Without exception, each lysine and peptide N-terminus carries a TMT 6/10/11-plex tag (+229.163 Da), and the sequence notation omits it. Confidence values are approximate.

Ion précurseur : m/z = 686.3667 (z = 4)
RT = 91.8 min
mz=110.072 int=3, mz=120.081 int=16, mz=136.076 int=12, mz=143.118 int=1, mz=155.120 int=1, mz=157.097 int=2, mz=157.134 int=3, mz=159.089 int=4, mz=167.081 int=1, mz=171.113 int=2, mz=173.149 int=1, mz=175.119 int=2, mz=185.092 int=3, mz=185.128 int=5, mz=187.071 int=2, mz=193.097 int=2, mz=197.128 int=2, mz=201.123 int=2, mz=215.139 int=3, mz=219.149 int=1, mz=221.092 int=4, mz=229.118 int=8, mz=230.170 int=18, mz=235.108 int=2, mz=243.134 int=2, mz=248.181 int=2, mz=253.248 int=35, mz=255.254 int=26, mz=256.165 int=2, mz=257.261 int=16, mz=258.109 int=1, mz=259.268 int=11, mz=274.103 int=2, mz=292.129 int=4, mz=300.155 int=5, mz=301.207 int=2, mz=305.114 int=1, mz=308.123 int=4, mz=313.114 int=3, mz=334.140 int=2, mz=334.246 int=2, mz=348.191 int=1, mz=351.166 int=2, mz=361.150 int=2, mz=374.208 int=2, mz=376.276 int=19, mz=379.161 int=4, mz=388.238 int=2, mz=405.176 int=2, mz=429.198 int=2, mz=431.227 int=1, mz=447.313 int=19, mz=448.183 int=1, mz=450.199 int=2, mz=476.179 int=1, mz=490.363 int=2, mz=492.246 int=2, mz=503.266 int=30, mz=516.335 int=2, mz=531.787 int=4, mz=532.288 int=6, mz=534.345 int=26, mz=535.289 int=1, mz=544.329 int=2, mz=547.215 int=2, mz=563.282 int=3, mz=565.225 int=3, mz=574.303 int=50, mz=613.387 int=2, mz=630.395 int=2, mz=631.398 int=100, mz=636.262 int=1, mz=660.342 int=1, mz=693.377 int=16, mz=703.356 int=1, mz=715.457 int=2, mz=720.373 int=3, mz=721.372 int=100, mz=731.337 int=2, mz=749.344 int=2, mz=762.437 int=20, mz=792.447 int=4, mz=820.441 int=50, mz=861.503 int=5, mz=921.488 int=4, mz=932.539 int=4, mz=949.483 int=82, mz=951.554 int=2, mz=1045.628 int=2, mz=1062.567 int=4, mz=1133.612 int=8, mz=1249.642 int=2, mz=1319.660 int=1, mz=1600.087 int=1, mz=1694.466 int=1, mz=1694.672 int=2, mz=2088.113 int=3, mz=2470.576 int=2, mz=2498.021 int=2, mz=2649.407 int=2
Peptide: ASDAFVELADASGYALAVMPSAK
Est. probability: 0.99
PTMs: only the fixed ones
Chemical formula: C117[13C]8H198N26[15N]2O38S
Precursor error: +0.9 ppm
Share of listed intensity explained: 79%
Backbone bonds with an ion: 18 of 22
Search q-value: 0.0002
Peak annotations:
ion	m/z
imm. F	120.081
imm. Y	136.076
internal AV-CO	143.118
internal PS-CO	157.097
internal LA-CO	157.134
internal PS-H2O	167.081
internal AV	171.113
internal PS	185.092
internal LA	185.128
internal DA	187.071
internal GY-CO	193.097
internal VE-CO	201.123
internal EL-CO	215.139
internal GY	221.092
internal VE	229.118
whole tag	230.170
internal YA	235.108
internal EL	243.134
internal ALA	256.165
internal ADA	258.109
internal SDA	274.103
internal GYA	292.129
internal LAD	300.155
b1	301.207
internal SGY	308.123
internal DAF	334.140
internal YAL	348.191
y1	376.276
internal ASGY	379.161
b2	388.238
internal ELAD	429.198
y2	447.313
b3	503.266
y3-H2O	516.335
y3	534.345
b4	574.303
y4-H2O	613.387
y4	631.398
a5	693.377
b5-H2O	703.356
b5	721.372
y5	762.437
a6	792.447
b6	820.441
y6	861.503
a7	921.488
y7	932.539
b7	949.483
y8	1045.628
b8	1062.567
b9	1133.612
b11	1319.660

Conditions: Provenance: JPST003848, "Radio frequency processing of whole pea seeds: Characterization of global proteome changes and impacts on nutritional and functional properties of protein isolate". The sample comes from Lathyrus oleraceus subsp. oleraceus. Sample details: material: seed protein isolate. The protease used was trypsin. Instrument = Q Exactive.